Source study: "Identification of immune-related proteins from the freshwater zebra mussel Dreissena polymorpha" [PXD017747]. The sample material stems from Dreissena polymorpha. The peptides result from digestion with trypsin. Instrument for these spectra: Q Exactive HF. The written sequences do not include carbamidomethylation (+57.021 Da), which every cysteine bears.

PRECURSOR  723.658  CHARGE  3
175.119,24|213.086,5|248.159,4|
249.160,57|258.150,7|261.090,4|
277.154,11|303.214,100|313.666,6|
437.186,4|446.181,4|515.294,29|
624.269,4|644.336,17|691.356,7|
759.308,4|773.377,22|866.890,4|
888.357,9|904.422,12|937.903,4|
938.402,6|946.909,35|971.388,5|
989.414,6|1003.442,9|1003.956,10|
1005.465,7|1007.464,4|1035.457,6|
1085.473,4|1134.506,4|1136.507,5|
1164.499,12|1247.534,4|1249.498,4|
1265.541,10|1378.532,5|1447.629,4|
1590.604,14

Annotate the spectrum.
- 175.119: y1
- 303.214: y2
- 515.294: y4
- 258.150: y4++
- 644.336: y5
- 773.377: y6
- 904.422: y7
- 1005.465: y8
- 1134.506: y9
- 1447.629: y12
- 866.890: y14++
- 946.909: y15++
- 1003.442: y16++
- 277.154: b2
- 437.186: b3
- 1035.457: b8
- 1164.499: b9
- 1265.541: b10
- 313.666: y5-H2O++
- 937.903: y15-H2O++
- 938.402: y15-NH3++
- 1247.534: b10-H2O
- 624.269: b10-H2O++
- 989.414: b16-NH3++
- 249.160: a2
- 1007.464: a8
- 1136.507: a9
- 213.086: internal-PD
- 261.090: internal-ME
- 446.181: internal-CER

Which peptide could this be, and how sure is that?
YLCERPSEETMEEPDKR
Probability: 0.99
Other possibilities: none